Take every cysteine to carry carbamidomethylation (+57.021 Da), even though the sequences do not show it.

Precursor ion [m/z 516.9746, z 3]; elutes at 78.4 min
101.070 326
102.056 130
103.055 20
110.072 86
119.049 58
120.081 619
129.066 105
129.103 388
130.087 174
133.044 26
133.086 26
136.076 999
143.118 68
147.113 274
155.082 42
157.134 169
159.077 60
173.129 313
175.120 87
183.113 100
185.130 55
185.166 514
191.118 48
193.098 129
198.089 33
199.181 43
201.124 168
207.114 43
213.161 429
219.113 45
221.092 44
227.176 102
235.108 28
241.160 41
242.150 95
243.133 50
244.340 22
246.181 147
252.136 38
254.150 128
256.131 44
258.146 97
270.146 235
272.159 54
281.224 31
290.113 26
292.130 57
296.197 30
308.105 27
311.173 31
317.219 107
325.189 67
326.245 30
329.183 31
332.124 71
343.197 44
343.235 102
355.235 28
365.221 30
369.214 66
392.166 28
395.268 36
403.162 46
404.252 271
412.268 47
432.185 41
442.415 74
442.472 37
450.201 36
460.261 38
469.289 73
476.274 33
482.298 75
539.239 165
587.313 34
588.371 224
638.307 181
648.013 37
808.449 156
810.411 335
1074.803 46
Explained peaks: 147.113 = y1 +K, 246.181 = y2 +V, 317.219 = y3 +A, 404.252 = y4 +S, 588.371 = y6 +AI, 808.449 = y8 +GY, 213.161 = b2 +VL, 326.245 = b3 +L, 129.103 = y1-H2O, 130.087 = y1-NH3, 395.268 = b4-H2O, 482.298 = b5-H2O, 185.166 = a2, 254.150 = int AIS-H2O, 258.146 = int SAV, 272.159 = int AIS, 292.130 = int GYA, 311.173 = int SIQ-H2O, 329.183 = int SIQ, 343.197 = int AISA, 101.070 = immonium Q, 136.076 = immonium Y
Proposed sequence: VLLSSIQGYAISAVK
Conf.: very strong
Molecular formula: C71H121N17O21 | Calculated monoisotopic mass: 1547.8923 Da | Cleavages seen: 8 of 14
Likely interfering peptide: RVGVGPEDVVFCGR (3+, m/z 516.27): 175.120 = y1, 412.268 = b4, 469.289 = b5, 539.239 = y4, 638.307 = y5, 810.411 = b8

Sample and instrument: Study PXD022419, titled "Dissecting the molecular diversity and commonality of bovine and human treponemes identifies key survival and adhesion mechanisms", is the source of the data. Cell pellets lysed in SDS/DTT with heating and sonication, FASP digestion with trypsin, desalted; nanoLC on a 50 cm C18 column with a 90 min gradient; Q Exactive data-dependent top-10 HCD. Recorded for this sample: organism: Treponema sp. T19; material: cell pellet. The protein sample was treated with trypsin for digestion. The experiment used Q Exactive as its mass spectrometer.